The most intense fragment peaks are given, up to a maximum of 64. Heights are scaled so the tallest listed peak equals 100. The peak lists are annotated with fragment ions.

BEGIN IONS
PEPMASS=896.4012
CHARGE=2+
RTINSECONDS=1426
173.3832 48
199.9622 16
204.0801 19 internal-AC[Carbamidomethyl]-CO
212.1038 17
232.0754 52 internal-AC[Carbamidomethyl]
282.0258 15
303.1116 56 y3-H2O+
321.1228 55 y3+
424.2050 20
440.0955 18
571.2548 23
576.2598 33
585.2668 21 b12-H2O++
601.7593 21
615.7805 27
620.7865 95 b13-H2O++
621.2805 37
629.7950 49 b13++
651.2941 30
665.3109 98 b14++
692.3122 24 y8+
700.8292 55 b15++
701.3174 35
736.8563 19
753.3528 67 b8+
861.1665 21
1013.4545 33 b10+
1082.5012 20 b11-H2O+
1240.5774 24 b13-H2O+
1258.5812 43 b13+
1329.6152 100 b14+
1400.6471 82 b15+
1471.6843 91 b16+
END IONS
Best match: VVGSAHSDPYSSAAAAC[Carbamidomethyl]AA (confidence 90%)
Modified residues: carbamidomethylation on C17
Molecular formula: C74H114N22O28S
Calculated monoisotopic mass: 1790.7894 Da
Error: -0.8 ppm
Matched intensity: 72%
Bonds covered: 7 of 18
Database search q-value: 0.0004
From protein: Citrate synthase (aarA, A0A0D8FWD8)
Position in protein: 239-257
Organism: Ferrimicrobium acidiphilum
Precursor neutral mass: 1790.788 Da

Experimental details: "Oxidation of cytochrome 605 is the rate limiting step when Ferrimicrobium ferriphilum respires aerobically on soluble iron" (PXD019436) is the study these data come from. Organism of origin: Ferrimicrobium acidiphilum DSM 19497. Sample details: strain: DSM 19497; material: cells. Proteins were digested with trypsin. Data were collected with HCD fragmentation on Orbitrap Fusion.